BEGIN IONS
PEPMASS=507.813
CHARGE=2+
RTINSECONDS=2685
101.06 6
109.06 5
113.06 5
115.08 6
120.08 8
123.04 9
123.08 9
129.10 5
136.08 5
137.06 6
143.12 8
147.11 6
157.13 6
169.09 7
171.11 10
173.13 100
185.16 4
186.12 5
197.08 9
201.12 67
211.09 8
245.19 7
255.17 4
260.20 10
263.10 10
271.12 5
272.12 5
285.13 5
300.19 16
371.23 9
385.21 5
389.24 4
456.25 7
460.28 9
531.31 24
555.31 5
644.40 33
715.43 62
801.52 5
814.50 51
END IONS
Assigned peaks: 147.11: y1, 260.20: y2, 389.24: y3, 460.28: y4, 531.31: y5, 644.40: y6, 715.43: y7, 814.50: y8, 201.12: b2, 300.19: b3, 371.23: b4, 129.10: y1-H2O, 173.13: a2, 143.12: int VA-CO, 171.11: int VA, 272.12: int AAE, 385.21: int LAAE
Assignment: SLVALAAELK - 0.99
Chemical formula: C46H83N11O14; Calculated mass: 1013.6121 Da; Backbone bonds with an ion: 8 of 9; Measured neutral mass: 1013.611 Da

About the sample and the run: The protease here was trypsin. Instrument = Orbitrap Exploris 480; fragmentation = HCD.